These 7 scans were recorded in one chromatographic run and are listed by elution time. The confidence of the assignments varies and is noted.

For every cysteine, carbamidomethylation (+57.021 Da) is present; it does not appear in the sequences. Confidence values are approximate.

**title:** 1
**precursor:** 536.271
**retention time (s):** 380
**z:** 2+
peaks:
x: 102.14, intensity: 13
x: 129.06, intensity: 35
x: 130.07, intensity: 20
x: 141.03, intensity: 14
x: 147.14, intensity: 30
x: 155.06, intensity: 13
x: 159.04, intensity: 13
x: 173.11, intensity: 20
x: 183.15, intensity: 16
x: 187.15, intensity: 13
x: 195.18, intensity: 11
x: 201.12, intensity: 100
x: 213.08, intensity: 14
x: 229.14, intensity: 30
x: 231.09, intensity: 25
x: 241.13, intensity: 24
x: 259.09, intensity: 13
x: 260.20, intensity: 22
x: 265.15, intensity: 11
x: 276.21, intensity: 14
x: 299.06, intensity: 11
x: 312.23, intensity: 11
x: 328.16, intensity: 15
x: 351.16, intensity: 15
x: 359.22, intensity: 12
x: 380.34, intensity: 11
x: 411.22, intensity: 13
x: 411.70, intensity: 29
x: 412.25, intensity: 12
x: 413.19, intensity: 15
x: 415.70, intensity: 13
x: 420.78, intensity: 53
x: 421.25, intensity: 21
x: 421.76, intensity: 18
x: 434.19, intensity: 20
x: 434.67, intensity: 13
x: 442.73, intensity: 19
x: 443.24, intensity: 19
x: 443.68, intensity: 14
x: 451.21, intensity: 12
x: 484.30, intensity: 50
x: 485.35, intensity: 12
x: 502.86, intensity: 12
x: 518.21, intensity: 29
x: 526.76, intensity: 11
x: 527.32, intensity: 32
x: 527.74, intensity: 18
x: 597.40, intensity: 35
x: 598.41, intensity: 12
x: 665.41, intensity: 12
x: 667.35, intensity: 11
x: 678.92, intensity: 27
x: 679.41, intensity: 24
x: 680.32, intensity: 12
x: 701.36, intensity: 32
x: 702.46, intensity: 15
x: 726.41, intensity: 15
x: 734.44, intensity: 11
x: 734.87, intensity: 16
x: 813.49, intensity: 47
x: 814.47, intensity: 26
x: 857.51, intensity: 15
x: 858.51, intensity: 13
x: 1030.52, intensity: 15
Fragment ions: 147.14 y1, 260.20 y2, 484.30 y4, 597.40 y5, 726.41 y6, 813.49 y7, 259.09 b2, 129.06 y1-H2O, 241.13 b2-H2O, 328.16 b3-H2O, 102.14 a1, 231.09 a2, 527.32 p-H2O^2, 485.35 y4 13C, 598.41 y5 13C, 814.47 y7 13C
Interpretation: EESEISHIK
Chance of being right: 99%
Modified residues: none; Theoretical neutral mass: 1070.5244 Da; Organism: Nitrosopumilus maritimus

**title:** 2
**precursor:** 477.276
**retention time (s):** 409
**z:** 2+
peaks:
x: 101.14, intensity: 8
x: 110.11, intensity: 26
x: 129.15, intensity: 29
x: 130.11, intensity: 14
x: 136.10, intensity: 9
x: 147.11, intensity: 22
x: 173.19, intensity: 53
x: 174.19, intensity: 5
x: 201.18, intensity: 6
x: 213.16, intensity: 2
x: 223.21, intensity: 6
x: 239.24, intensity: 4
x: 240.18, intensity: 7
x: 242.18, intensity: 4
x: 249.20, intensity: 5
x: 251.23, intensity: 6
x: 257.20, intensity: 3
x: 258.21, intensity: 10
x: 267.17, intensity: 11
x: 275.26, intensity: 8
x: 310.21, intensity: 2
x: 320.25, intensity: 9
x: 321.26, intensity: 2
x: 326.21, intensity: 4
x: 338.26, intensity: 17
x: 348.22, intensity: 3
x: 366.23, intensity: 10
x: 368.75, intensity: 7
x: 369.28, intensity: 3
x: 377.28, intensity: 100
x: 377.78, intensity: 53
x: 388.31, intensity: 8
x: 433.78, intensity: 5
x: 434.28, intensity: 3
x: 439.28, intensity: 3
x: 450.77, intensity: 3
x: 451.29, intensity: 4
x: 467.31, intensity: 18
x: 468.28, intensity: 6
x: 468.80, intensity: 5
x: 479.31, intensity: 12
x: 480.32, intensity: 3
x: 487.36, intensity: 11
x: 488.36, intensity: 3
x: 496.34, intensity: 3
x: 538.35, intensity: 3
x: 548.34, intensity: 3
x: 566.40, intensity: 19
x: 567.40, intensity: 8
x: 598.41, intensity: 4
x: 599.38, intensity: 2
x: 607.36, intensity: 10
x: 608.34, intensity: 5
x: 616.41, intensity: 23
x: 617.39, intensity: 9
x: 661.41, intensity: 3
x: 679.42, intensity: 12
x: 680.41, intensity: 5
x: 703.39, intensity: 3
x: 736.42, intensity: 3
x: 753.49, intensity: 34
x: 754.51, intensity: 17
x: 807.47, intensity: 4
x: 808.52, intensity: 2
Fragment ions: 147.11 y1, 275.26 y2, 388.31 y3, 487.36 y4, 616.41 y5, 753.49 y6, 377.28 y6^2, 433.78 y7^2, 201.18 b2, 338.26 b3, 467.31 b4, 566.40 b5, 679.42 b6, 807.47 b7, 129.15 y1-H2O, 257.20 y2-H2O, 258.21 y2-NH3, 598.41 y5-H2O, 736.42 y6-NH3, 320.25 b3-H2O, 548.34 b5-H2O, 661.41 b6-H2O, 173.19 a2, 310.21 a3, 439.28 a4, 538.35 a5, 110.11 immonium H, 488.36 y4 13C, 567.40 b5 13C, 617.39 y5 13C, 680.41 b6 13C, 754.51 y6 13C, 808.52 b7 13C
Interpretation: SIHEVLQK
Chance of being right: 99%
Modified residues: none; Theoretical neutral mass: 952.5342 Da; Organism: Nitrosopumilus maritimus

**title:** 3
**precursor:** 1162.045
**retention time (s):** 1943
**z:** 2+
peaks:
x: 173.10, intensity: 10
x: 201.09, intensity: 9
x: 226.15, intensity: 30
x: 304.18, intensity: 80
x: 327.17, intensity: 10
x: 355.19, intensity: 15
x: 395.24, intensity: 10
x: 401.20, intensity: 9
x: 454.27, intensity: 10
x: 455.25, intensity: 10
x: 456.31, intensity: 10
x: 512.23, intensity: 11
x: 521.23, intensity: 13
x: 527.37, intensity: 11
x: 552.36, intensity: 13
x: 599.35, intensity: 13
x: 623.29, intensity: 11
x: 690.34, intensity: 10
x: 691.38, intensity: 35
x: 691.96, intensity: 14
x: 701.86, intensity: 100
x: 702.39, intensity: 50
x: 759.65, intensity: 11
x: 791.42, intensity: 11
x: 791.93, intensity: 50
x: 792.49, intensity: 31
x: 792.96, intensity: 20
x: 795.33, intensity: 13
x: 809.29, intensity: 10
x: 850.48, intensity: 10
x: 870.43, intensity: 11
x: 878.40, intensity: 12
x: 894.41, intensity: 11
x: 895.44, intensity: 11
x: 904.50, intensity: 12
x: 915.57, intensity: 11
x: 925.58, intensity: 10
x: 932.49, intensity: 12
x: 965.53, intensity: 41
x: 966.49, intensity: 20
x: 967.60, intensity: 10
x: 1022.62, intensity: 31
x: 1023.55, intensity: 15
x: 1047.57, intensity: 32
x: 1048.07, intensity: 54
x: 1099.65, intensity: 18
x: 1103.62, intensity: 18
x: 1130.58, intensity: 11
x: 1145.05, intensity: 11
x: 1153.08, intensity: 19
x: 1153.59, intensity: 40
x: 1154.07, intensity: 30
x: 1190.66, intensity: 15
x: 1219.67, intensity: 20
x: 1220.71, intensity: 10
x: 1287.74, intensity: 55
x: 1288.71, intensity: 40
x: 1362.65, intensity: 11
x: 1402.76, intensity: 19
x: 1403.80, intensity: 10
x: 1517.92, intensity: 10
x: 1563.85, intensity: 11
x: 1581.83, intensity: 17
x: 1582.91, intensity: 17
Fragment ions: 304.18 y2, 932.49 y7, 1402.76 y12, 701.86 y12^2, 1517.92 y13, 759.65 y13^2, 1047.57 y17^2, 521.23 b4, 401.20 y3-H2O, 915.57 y7-NH3, 690.34 b5-NH3, 904.50 b7-NH3, 1153.08 p-H2O^2, 1403.80 y12 13C
Interpretation: NDQYWVDGQGVEPIRFDER
Chance of being right: 90%
Modified residues: none; Theoretical neutral mass: 2322.0665 Da; Organism: Nitrosopumilus maritimus

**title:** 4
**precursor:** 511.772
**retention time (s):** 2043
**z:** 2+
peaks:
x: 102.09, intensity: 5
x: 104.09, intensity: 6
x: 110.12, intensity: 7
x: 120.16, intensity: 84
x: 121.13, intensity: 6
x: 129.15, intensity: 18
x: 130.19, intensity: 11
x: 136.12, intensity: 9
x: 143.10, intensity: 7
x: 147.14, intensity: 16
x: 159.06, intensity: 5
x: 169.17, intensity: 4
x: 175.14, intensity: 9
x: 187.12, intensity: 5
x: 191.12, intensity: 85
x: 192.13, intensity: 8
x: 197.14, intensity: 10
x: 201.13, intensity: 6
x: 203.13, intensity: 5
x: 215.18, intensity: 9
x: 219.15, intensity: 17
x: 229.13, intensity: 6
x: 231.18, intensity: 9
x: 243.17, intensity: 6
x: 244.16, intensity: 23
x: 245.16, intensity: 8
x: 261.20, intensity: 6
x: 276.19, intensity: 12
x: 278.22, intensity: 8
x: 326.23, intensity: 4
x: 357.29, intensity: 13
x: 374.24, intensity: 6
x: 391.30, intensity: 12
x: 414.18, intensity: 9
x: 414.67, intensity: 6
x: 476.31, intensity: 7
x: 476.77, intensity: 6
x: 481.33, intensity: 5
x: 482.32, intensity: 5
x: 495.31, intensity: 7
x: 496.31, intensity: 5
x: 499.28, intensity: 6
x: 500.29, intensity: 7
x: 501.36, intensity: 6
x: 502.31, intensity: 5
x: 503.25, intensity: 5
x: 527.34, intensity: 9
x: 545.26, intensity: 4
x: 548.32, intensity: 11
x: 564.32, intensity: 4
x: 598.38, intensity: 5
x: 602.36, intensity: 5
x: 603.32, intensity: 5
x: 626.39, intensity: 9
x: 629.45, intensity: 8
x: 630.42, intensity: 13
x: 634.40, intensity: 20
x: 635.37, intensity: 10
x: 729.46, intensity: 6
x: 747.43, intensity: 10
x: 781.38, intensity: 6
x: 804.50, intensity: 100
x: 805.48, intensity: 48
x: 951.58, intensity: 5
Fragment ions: 147.14 y1, 278.22 y2, 391.30 y3, 634.40 y5, 747.43 y6, 804.50 y7, 951.58 y8, 476.31 y8^2, 219.15 b2, 276.19 b3, 129.15 y1-H2O, 261.20 y2-NH3, 729.46 y6-H2O, 201.13 b2-H2O, 191.12 a2, 104.09 immonium M, 120.16 immonium F, 635.37 y5 13C, 805.48 y7 13C
Interpretation: AFGLNELMK
Chance of being right: 99%
Modified residues: none; Theoretical neutral mass: 1021.5267 Da; Organism: Nitrosopumilus maritimus

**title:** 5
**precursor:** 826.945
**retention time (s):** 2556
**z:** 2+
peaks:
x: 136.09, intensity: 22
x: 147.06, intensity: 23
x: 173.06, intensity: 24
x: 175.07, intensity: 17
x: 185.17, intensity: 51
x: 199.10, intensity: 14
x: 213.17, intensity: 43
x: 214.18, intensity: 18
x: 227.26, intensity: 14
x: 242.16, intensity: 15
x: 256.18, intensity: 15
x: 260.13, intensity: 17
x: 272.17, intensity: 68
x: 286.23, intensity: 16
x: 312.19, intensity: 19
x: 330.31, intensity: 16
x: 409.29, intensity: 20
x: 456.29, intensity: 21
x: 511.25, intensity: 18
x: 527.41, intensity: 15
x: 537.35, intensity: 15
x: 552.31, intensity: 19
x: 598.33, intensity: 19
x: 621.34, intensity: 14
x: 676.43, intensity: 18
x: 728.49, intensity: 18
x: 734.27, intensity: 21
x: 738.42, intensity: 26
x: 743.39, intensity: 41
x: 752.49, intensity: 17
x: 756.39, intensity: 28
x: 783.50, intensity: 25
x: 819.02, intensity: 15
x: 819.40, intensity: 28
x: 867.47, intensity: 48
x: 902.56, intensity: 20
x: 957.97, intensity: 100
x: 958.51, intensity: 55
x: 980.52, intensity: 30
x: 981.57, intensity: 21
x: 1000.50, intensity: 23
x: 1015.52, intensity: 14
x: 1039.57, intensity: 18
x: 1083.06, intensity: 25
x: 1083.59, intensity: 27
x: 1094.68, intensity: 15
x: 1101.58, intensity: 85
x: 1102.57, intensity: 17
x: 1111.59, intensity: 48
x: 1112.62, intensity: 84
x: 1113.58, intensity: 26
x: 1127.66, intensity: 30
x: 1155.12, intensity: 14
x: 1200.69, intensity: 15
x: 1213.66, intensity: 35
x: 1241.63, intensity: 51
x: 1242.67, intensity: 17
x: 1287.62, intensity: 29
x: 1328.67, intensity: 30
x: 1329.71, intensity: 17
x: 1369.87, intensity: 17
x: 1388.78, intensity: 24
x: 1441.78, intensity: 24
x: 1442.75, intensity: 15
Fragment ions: 147.06 y1, 1111.59 y9, 213.17 b2, 752.49 b7, 621.34 b6-H2O, 185.17 a2, 136.09 immonium Y
Interpretation: VLLDTPLEYDFVTK
Chance of being right: 90%
Modified residues: none; Theoretical neutral mass: 1651.8709 Da; Organism: Nitrosopumilus maritimus

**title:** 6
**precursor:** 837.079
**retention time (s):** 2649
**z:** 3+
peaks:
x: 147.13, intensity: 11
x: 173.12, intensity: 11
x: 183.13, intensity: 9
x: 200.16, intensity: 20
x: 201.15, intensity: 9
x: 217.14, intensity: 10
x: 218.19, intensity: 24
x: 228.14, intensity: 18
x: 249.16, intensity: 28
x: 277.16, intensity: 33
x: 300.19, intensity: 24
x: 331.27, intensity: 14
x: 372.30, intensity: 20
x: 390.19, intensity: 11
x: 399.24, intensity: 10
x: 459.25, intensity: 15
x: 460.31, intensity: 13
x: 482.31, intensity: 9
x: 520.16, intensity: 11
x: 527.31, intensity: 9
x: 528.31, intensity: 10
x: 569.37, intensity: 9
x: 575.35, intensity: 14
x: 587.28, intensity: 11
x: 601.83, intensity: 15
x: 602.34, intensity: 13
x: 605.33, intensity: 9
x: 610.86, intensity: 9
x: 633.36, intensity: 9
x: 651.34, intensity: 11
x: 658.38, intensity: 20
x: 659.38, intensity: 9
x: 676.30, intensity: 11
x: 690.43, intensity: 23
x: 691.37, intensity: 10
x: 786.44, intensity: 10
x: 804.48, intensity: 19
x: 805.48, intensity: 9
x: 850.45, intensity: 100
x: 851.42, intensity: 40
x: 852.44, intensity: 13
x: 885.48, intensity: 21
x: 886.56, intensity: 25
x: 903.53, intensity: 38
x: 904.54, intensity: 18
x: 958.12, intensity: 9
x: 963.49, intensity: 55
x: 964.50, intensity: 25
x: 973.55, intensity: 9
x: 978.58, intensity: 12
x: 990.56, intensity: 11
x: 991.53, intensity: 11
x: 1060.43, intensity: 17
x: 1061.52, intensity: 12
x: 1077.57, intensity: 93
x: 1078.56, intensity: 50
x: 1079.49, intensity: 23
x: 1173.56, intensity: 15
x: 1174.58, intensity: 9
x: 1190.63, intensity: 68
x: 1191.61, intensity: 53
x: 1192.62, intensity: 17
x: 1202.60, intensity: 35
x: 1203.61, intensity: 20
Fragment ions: 147.13 y1, 218.19 y2, 331.27 y3, 460.31 y4, 575.35 y5, 690.43 y6, 850.45 y7, 963.49 y8, 482.31 y8^2, 1077.57 y9, 1190.63 y10, 277.16 b2, 390.19 b3, 605.33 b5, 676.30 b6, 804.48 b7, 903.53 b8, 990.56 b9, 610.86 b11^2, 200.16 y2-H2O, 372.30 b3-H2O, 459.25 b4-H2O, 658.38 b6-H2O, 786.44 b7-H2O, 885.48 b8-H2O, 973.55 b9-NH3, 1202.60 b11-H2O, 601.83 b11-H2O^2, 651.34 b12-H2O^2, 249.16 a2, 1060.43 y19^2 or y9-NH3, 691.37 y6 13C, 805.48 b7 13C, 851.42 y7 13C, 904.54 b8 13C, 964.50 y8 13C, 1078.56 y9 13C, 1191.61 y10 13C, 1203.61 b11-H2O 13C
Interpretation: EFLSQAQVSETVLNLCDDEIAK
Chance of being right: 99%
Modified residues: only the fixed ones; Theoretical neutral mass: 2508.2054 Da; Organism: Nitrosopumilus maritimus

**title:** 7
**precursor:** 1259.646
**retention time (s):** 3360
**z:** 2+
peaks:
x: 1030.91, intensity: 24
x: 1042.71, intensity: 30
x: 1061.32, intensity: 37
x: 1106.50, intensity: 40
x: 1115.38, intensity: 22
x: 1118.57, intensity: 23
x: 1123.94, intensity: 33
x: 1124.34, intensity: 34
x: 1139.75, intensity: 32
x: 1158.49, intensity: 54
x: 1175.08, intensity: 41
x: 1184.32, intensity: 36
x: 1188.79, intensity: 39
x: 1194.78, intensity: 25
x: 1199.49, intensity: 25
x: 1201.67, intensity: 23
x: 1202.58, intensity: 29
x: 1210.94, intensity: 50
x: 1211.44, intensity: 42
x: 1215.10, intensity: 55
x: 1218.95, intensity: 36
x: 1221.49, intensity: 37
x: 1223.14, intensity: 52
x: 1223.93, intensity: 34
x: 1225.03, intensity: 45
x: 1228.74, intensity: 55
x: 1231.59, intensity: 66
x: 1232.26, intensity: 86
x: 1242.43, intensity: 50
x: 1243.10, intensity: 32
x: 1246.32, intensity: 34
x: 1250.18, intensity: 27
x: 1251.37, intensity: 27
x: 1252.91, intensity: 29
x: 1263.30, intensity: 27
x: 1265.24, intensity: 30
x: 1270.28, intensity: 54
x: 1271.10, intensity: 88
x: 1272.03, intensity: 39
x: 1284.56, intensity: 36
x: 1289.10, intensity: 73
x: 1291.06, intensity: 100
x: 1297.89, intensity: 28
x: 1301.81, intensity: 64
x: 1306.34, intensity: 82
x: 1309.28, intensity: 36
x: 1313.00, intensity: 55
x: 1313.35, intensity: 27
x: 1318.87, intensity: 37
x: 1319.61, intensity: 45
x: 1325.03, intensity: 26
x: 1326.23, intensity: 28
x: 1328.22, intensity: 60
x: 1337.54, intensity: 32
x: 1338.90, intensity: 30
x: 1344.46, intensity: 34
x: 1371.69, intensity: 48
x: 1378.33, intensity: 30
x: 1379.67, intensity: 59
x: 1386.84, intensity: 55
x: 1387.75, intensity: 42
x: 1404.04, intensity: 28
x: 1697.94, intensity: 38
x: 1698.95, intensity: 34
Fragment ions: 1158.49 y10, 1386.84 y12, 1697.94 y15, 1387.75 y12 13C, 1698.95 y15 13C
Interpretation: GPIYCTEPTLPMMNLIQLDAIK
Chance of being right: 60%

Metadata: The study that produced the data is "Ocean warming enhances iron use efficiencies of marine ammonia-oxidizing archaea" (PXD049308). This one is from Nitrosopumilus maritimus SCM1. Sample conditions: strain: SCM1; material: whole cells; medium: trace metal clean medium with 1 mM ammonia. Protease for the digest: trypsin. Data acquired on Orbitrap Fusion. Expect fragment mass errors of up to 0.5 m/z.